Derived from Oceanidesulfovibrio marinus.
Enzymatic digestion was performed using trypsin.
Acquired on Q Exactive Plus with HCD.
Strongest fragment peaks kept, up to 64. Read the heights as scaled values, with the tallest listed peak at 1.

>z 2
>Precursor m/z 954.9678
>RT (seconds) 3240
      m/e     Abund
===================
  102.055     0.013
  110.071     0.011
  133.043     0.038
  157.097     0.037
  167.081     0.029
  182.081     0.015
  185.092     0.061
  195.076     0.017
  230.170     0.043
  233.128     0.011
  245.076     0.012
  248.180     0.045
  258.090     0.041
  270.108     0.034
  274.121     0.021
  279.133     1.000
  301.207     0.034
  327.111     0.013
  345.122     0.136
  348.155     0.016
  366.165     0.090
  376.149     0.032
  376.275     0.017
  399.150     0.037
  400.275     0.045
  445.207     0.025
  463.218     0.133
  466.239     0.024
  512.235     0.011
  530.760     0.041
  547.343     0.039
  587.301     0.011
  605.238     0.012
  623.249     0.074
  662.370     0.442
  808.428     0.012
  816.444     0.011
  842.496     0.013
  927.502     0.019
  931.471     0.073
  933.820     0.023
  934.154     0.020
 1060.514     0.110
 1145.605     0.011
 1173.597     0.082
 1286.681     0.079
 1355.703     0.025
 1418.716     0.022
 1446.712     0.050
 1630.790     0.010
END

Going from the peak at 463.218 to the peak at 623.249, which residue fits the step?
The match is cysteine (C) with carbamidomethylation: gap 160.031, residue mass 160.031.

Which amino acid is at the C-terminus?
Y, that is, tyrosine.

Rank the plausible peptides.
(tmt)-AVFDPGDELLC(cam)PSPY, probability 0.99

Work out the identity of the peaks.
102.055 E immonium | 133.043 C(cam) immonium | 157.097 int PS-CO | 167.081 int PS-H2O | 182.081 y1 | 185.092 int PS | 230.170 intact tag | 245.076 int DE | 258.090 int C(cam)P | 270.108 int DPG | 274.121 int LC(cam) | 279.133 y2 | 301.207 b1 | 327.111 int C(cam)PS-H2O | 345.122 int C(cam)PS | 348.155 y3-H2O | 366.165 y3 | 399.150 int PGDE | 400.275 b2 | 445.207 y4-H2O | 463.218 y4 | 512.235 int PGDEL | 547.343 b3 | 605.238 y5-H2O | 623.249 y5 | 662.370 b4 | 816.444 b6 | 931.471 b7 | 1060.514 b8 | 1145.605 a9 | 1173.597 b9 | 1286.681 b10 | 1418.716 a11 | 1446.712 b11 | 1630.790 b13

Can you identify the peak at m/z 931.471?
m/z 931.471 represents b7, namely the first 7 residues (AVFDPGD), charge 1+.